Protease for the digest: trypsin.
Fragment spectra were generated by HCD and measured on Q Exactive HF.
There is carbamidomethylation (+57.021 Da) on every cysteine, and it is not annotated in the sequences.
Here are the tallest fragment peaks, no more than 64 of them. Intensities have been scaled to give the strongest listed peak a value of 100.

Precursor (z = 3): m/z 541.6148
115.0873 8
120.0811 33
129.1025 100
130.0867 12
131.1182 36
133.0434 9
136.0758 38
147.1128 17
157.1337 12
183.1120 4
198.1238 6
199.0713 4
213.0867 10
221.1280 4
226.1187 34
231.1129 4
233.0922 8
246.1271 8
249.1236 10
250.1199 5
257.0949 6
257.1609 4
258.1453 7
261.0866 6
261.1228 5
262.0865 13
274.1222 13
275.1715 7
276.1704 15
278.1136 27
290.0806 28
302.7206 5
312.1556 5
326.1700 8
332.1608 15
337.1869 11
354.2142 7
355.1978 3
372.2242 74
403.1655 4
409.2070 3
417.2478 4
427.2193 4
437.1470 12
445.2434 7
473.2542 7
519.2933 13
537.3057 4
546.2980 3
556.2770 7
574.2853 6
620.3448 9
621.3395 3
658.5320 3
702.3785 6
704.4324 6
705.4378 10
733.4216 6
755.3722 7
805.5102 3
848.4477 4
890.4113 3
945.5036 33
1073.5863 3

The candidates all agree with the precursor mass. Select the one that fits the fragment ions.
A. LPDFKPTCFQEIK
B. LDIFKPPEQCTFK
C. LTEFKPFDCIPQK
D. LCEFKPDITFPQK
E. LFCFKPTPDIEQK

Answer: D (LCEFKPDITFPQK).

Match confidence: very high, 99%
Labelled peaks:
mz,ion
147.1128,y1 +K
275.1715,y2 +Q
372.2242,y3 +P
519.2933,y4 +F
620.3448,y5 +T
733.4216,y6 +I
848.4477,y7 +D
945.5036,y8 +P
473.2542,y8++
1073.5863,y9 +K
537.3057,y9++
755.3722,y12++ +CEF
274.1222,b2 +LC
403.1655,b3 +E
890.4113,b7
129.1025,y1-H2O
130.0867,y1-NH3
257.1609,y2-H2O
258.1453,y2-NH3
354.2142,y3-H2O
355.1978,y3-NH3
246.1271,a2
326.1700,internal PDI
427.2193,internal PDIT
437.1470,internal CEF
574.2853,internal PDITF
120.0811,imm(F)
133.0434,imm(C(cam))